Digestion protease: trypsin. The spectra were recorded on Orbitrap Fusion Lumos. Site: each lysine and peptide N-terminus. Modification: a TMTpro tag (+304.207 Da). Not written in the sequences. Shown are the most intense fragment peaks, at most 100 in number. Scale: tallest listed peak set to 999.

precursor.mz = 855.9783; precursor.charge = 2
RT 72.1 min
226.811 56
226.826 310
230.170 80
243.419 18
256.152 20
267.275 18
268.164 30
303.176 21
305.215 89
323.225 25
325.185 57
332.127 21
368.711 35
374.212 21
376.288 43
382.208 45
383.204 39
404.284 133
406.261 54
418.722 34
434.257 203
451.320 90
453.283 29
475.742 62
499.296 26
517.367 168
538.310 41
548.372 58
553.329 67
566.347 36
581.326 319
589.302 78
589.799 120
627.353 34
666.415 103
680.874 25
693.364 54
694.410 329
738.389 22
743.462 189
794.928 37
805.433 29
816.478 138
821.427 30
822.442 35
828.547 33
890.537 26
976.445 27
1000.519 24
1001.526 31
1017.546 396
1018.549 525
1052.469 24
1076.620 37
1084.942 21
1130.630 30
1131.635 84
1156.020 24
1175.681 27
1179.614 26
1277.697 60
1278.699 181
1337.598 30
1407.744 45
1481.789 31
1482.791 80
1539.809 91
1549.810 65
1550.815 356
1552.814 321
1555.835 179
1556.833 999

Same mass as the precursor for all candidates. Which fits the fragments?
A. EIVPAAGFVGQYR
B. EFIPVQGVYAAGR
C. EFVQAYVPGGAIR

B, EFIPVQGVYAAGR.

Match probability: 0.99
Annotated peaks:
- 1017.546: y10
- 694.410: b3
- 581.326: b2
- 434.257: b1
- 666.415: a3
- 305.215: intact tag
- 553.329: a2
- 1277.697: y12
- 325.185: internal PVQ
- 693.364: y7
- 406.261: a1
- 382.208: internal PVQG
- 1130.630: y11
- 821.427: y8
- 890.537: b5
- 1000.519: y10-NH3
- 303.176: y3
- 374.212: y4